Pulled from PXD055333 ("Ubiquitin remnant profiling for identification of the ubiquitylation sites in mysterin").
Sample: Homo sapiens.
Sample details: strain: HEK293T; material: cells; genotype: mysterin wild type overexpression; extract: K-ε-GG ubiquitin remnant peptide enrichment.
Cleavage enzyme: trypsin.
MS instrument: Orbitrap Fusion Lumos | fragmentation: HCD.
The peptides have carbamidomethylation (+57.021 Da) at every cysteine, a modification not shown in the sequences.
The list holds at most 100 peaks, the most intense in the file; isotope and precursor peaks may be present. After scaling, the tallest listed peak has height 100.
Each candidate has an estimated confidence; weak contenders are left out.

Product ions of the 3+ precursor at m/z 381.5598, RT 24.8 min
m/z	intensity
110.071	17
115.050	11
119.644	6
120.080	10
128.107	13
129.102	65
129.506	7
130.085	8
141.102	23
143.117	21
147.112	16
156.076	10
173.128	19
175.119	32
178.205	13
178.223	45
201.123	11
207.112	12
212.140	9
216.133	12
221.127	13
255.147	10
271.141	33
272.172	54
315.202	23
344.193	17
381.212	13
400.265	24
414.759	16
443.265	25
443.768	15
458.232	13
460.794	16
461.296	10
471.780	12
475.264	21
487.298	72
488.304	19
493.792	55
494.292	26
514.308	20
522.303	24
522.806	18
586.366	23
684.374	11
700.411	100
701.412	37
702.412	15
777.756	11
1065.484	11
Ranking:
1) VTK(gg)NVSKPR	99%
Molecular formula: C48H87N17O15
Monoisotopic mass: 1141.6568 Da
Precursor mass error: +0.7 ppm
Share of listed intensity explained: 50%
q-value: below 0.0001
Source protein: Large ribosomal subunit protein eL36 (RPL36, Q9Y3U8)
Protein positions: 17-25
Measured neutral mass: 1141.658 Da
Peaks accounted for:
* 700.41 = y6
* 487.30 = y4
* 272.17 = y2
* 701.41 = y6 iso1
* 175.12 = y1
* 443.27 = b3
* 522.30 = y8^2+
* 400.27 = y3
* 315.20 = VSK internal
* 586.37 = y5
* 173.13 = a2
* 488.30 = y4 iso1
* 522.81 = y8^2+ iso1
* 344.19 = TK(gg) internal
* 702.41 = y6 iso2
* 458.23 = TK(gg)N internal
* 471.78 = y7^2+
* 216.13 = SK internal
* 201.12 = b2
* 255.15 = y2-17